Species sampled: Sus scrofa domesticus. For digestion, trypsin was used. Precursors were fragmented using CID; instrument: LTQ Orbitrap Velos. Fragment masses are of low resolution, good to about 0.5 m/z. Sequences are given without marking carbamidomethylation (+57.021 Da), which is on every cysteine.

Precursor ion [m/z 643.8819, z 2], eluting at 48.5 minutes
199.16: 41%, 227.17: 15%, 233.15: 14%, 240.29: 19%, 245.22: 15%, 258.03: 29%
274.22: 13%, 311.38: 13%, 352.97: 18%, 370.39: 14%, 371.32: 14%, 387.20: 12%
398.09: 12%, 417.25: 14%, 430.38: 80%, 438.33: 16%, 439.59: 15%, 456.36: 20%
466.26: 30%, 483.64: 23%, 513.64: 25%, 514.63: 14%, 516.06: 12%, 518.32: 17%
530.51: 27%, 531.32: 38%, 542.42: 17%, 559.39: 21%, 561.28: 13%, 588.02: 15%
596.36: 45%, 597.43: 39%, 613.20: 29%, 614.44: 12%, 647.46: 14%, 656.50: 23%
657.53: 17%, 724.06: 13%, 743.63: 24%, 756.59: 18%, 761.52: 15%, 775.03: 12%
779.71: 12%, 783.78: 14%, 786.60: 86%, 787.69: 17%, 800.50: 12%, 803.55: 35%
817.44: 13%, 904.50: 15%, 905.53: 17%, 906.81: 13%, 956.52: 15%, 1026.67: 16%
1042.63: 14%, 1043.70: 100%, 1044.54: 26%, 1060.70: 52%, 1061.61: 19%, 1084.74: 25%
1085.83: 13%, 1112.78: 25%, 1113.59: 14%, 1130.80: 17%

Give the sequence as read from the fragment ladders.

Since the precursor at m/z 643.8819 has charge 2+, its neutral mass is 1285.749 Da.

The y series is read from the C-terminus and starts from water plus a proton (19.018):
y2 274.22: +255.20 = a gap consistent with R + V
y3 430.38: +156.16 = R
y4 559.39: +129.01 = E
y5 656.50: +97.11 = P
y6 803.55: +147.05 = F
y? 1060.70: +257.15 = a gap consistent with A + W, or C(+57.02) + P, or E + K/Q, or R + T
Spacing between the final y ion and MH+: 226.06 = a gap consistent with E + P, or L/I + L/I

From a start of one proton (1.007), the b ions read from the N-terminal end:
b2 227.17: +226.16 = a gap consistent with E + P, or L/I + L/I
b4 371.32: +144.15 = a gap consistent with G + S
b? 1112.78: +741.46 = a gap of unknown composition
Gap from the last b ion to MH+ - H2O: 155.97 = R

Between the cleavages of b 371.32 and y 803.55, by the precursor mass: 112.89 = L/I
Between the cleavages of b 1112.78 and y 274.22, by the precursor mass: 99.24 = V

Reading, N- to C-terminus: [226.16 Da][144.15 Da]LFPERVR (unresolved stretches are given as masses). I and L are not distinguished.

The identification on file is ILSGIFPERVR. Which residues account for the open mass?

226.16: IL, 226.168 by calculation
144.15: SG, 144.053 by calculation
Whole peptide: calculated 1285.751 Da, measured 1285.749.

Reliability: 0.99
Peak assignments:
y2	274.22
y3	430.38
y4	559.39
y5	656.50
y6	803.55
y9	1060.70
b2	227.17
b4	371.32
b10	1112.78
y4-17	542.42
y9-18	1042.63
y9-17	1043.70
a2	199.16
a5	456.36
a10	1084.74
y9-17 iso1	1044.54
y9 iso1	1061.61
b10 iso1	1113.59